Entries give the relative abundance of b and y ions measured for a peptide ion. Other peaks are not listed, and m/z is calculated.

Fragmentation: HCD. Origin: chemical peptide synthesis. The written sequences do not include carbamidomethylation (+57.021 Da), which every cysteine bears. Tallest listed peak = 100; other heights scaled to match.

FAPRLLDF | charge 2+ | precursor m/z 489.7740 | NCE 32
pk 166.086 45 "y1"
pk 219.113 15 "b2"
pk 281.113 9 "y2"
pk 380.721 10 "y6++"
pk 585.351 3 "b5"
pk 663.382 4 "y5"
pk 698.435 8 "b6"
pk 760.435 100 "y6"
pk 813.462 19 "b7"
pk 831.472 11 "y7"

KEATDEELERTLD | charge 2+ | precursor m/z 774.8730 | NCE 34
pk 134.045 11 "y1"
pk 247.129 6 "y2"
pk 258.145 33 "b2"
pk 329.182 36 "b3"
pk 430.230 8 "b4"
pk 504.278 50 "y4"
pk 545.257 28 "b5"
pk 601.288 14 "b10++"
pk 633.320 33 "y5"
pk 646.304 6 "y11++"
pk 651.812 19 "b11++"
pk 674.299 6 "b6"
pk 708.354 19 "b12++"
pk 746.404 47 "y6"
pk 803.342 8 "b7"
pk 875.447 44 "y7"
pk 916.426 6 "b8"
pk 1004.490 75 "y8"
pk 1045.468 8 "b9"
pk 1119.516 53 "y9"
pk 1220.564 53 "y10"
pk 1291.601 100 "y11"
pk 1420.644 42 "y12"

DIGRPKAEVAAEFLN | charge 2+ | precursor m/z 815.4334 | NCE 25
pk 133.061 6 "y1"
pk 229.118 6 "b2"
pk 246.145 15 "y2"
pk 393.213 10 "y3"
pk 442.241 17 "b4"
pk 519.291 3 "b10++"
pk 522.256 5 "y4"
pk 554.809 7 "b11++"
pk 593.293 5 "y5"
pk 619.330 40 "b12++"
pk 664.330 4 "y6"
pk 667.389 4 "b6"
pk 692.865 100 "b13++"
pk 701.378 4 "y13++"
pk 738.426 5 "b7"
pk 749.407 100 "b14++"
pk 757.920 15 "y14++"
pk 763.398 2 "y7"
pk 867.468 7 "b8"
pk 966.537 12 "b9"
pk 1037.574 11 "b10"
pk 1108.611 9 "b11"
pk 1188.626 2 "y11"
pk 1237.654 13 "b12"
pk 1384.722 4 "b13"

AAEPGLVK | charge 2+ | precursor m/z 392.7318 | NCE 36
pk 143.081 100 "b2"
pk 147.113 47 "y1"
pk 246.181 59 "y2"
pk 257.173 14 "y5++"
pk 272.124 3 "b3"
pk 359.265 11 "y3"
pk 416.287 32 "y4"
pk 513.340 87 "y5"
pk 642.382 5 "y6"
pk 713.419 4 "y7"

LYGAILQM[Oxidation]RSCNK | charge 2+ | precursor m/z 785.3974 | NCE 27
pk 147.113 10 "y1"
pk 261.156 9 "y2"
pk 277.155 10 "b2"
pk 334.176 34 "b3"
pk 405.213 72 "b4"
pk 508.218 10 "y4"
pk 518.297 35 "b5"
pk 583.294 13 "y9++"
pk 618.813 31 "y10++"
pk 631.381 12 "b6"
pk 647.324 100 "y11++"
pk 664.320 13 "y5"
pk 712.345 10 "b12++"
pk 728.855 68 "y12++"
pk 811.355 38 "y6"
pk 939.414 57 "y7"
pk 1052.498 82 "y8"
pk 1149.609 8 "b10"
pk 1165.582 31 "y9"
pk 1293.640 34 "y11"
pk 1309.639 9 "b11"

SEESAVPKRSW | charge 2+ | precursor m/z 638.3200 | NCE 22
pk 217.082 9 "b2"
pk 292.129 2 "y2"
pk 346.124 8 "b3"
pk 433.157 4 "b4"
pk 448.230 4 "y3"
pk 465.761 14 "y8++"
pk 492.759 3 "b9++"
pk 504.194 19 "b5"
pk 530.283 26 "y9++"
pk 536.275 4 "b10++"
pk 576.325 1 "y4"
pk 594.804 3 "y10++"
pk 603.262 21 "b6"
pk 673.378 100 "y5"
pk 772.446 16 "y6"
pk 843.484 7 "y7"
pk 930.516 9 "y8"
pk 984.511 1 "b9"
pk 1059.558 5 "y9"

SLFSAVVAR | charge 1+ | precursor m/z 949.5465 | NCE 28
pk 175.119 100 "y1"
pk 201.123 5 "b2"
pk 246.156 15 "y2"
pk 345.224 11 "y3"
pk 348.192 8 "b3"
pk 435.224 7 "b4"
pk 444.293 4 "y4"
pk 506.261 54 "b5"
pk 515.330 14 "y5"
pk 602.362 8 "y6"
pk 605.329 90 "b6"
pk 704.398 31 "b7"
pk 775.435 15 "b8"

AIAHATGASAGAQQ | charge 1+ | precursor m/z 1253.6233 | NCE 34
pk 147.076 5 "y1"
pk 185.128 4 "b2"
pk 256.166 6 "b3"
pk 275.135 11 "y2"
pk 393.224 99 "b4"
pk 403.194 6 "y4"
pk 464.262 100 "b5"
pk 474.231 6 "y5"
pk 561.263 5 "y6"
pk 565.309 48 "b6"
pk 622.331 47 "b7"
pk 693.368 55 "b8"
pk 780.400 32 "b9"
pk 790.369 7 "y9"
pk 851.437 15 "b10"
pk 908.458 27 "b11"
pk 979.496 31 "b12"
pk 998.465 16 "y11"
pk 1069.502 10 "y12"
pk 1107.554 21 "b13"